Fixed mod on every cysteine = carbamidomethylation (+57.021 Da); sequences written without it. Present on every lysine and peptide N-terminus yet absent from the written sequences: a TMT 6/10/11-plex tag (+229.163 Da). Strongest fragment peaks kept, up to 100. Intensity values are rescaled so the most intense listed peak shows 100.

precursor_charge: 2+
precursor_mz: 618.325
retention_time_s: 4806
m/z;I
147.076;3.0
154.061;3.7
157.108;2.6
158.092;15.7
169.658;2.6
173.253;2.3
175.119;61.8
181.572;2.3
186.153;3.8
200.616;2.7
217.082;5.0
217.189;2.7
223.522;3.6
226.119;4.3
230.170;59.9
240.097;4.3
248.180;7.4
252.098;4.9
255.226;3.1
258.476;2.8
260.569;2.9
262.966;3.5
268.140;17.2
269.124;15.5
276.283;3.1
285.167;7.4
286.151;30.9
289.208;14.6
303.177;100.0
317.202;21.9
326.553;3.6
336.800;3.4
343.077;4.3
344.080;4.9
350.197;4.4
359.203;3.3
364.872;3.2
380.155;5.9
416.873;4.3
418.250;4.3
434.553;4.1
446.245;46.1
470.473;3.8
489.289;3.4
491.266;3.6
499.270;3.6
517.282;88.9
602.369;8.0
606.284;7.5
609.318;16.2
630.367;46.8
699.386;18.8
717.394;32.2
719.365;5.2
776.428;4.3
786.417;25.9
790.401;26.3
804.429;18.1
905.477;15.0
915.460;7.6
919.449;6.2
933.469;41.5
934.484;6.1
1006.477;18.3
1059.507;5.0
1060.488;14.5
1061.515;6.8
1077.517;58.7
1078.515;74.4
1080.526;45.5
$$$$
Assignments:
mz,ion
175.119,y1 +R
303.177,y2 +Q
606.284,y5 +SSE
719.365,y6 +I
790.401,y7 +A
919.449,y8 +E
317.202,b1 +S
446.245,b2 +E
517.282,b3 +A
630.367,b4 +I
717.394,b5 +S
804.429,b6 +S
933.469,b7 +E
157.108,y1-18
158.092,y1-17
285.167,y2-18
286.151,y2-17
499.270,b3-18
699.386,b5-18
786.417,b6-18
915.460,b7-18
289.208,a1
418.250,a2
489.289,a3
602.369,a4
905.477,a7
609.318,parent-18^2
217.082,int SE
230.170,cleaved tag
Top candidate: SEAISSEQR
Match confidence: 99%
Molecular formula: C47[13C]4H87N14[15N]O20; Monoisotopic mass: 1234.6356 Da; Explained intensity: 66%; Bonds covered: 8 of 8; Protein match: Epiplakin (EPPK1, P58107); Residues: 516-524; Termini: one end was not made by the enzyme

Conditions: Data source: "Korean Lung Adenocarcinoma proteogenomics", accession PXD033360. Material from Homo sapiens was analysed. Experimental condition: material: lung tissue; clinical group: never-smoker lung adenocarcinoma without EGFR or ALK alteration; extract: tryptic peptides, high-pH reversed-phase fraction, global proteome; fraction: 12. The protein sample was treated with trypsin for digestion. The spectra come from Q Exactive, and fragmentation was by HCD.